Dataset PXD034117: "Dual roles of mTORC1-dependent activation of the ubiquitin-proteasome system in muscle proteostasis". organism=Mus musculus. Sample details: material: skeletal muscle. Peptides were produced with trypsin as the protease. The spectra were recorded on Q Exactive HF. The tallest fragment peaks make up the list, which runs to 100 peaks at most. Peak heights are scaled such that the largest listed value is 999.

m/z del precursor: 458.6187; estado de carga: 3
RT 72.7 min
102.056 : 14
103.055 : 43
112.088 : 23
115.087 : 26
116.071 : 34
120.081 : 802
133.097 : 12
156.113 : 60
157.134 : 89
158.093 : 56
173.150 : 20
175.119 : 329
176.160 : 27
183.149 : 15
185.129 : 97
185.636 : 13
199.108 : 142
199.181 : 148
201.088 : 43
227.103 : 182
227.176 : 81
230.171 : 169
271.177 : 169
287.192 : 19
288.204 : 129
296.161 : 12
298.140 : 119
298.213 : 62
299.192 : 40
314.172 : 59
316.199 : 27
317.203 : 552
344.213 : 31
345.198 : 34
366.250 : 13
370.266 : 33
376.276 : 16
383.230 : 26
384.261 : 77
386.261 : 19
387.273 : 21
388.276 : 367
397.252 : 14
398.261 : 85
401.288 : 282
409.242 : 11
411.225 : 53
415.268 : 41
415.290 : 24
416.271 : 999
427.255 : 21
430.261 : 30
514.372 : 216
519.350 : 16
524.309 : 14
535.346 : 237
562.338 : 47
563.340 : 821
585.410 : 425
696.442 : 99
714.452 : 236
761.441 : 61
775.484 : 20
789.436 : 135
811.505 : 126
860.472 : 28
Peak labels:
  175.119 y1
  288.204 y2
  401.288 y3
  514.372 y4
  585.410 y5
  714.452 y6
  811.505 y7
  317.203 b1
  416.271 b2
  563.340 b3
  789.436 b5
  860.472 b6
  158.093 y1-17
  271.177 y2-17
  384.261 y3-17
  696.442 y6-18
  397.252 y7-18^2
  398.261 b2-18
  388.276 a2
  535.346 a3
  761.441 a5
  157.134 internal AI-28
  185.129 internal AI
  199.108 internal PE-28
  199.181 internal II-28
  201.088 internal EA
  227.103 internal PE
  227.176 internal II
  296.161 internal EAI-18
  298.140 internal PEA
  298.213 internal AII
  314.172 internal EAI
  411.225 internal PEAI
  427.255 internal EAII
  524.309 internal PEAII
  102.056 immonium E
  112.088 immonium R-17
  120.081 immonium F
  230.171 cleaved tag
Peptide candidates: {"[TMT6plex]-SVFPEAIIIR": "very high, 99%"}
Modifications: a TMT 6/10/11-plex tag on the N-terminus | Formula: C62[13C]4H109N14[15N]O16 | Explained intensity: 91% | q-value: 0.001 | Protein's organism: Mus musculus